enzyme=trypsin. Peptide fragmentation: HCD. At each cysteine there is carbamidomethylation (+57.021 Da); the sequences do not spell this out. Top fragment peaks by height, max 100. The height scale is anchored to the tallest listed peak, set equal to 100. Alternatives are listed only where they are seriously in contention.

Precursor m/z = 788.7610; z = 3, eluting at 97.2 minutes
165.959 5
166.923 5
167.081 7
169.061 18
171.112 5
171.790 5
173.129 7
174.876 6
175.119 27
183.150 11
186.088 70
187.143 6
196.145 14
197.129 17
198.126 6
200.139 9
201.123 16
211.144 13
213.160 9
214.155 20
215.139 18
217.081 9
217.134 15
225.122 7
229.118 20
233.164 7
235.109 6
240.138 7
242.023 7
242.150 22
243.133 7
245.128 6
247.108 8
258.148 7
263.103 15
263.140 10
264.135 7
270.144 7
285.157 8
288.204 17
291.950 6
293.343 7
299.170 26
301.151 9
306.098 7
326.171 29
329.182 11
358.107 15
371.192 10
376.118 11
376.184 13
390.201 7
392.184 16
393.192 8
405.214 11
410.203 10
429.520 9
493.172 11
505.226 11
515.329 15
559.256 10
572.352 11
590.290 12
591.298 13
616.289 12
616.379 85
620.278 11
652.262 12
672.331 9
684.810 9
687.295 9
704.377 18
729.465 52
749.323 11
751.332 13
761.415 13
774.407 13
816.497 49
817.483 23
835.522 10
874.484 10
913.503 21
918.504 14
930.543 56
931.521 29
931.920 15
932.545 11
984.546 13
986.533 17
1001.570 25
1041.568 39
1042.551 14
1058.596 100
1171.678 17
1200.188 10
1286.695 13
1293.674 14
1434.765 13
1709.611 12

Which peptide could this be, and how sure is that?
GQLQYVEIFDIGANSITNILR
Confidence: 99%

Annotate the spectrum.
169.061 b2-NH3+ | 171.112 internal-IG | 173.129 internal-SI-CO | 175.119 y1+ | 186.088 b2+ | 187.143 internal-IT-CO | 197.129 internal-IT-H2O | 201.123 internal-SI | 214.155 internal-QL-CO | 215.139 internal-IT | 225.122 internal-EI-H2O | 229.118 internal-VE | 235.109 internal-FD-CO | 242.150 internal-QL | 243.133 internal-EI | 263.103 internal-FD | 263.140 internal-YV | 288.204 y2+ | 299.170 b3+ | 329.182 internal-ITN | 390.201 internal-EIF | 392.184 internal-YVE | 405.214 internal-LQY | 410.203 b4-NH3+ | 515.329 y4+ | 590.290 b5+ | 616.379 y5+ | 672.331 b6-NH3+ | 729.465 y6+ | 816.497 y7+ | 913.503 y8-NH3+ | 930.543 y8+ | 984.546 y9-NH3+ | 1001.570 y9+ | 1041.568 y10-NH3+ | 1058.596 y10+ | 1171.678 y11+ | 1286.695 y12+

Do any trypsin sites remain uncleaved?
It has none.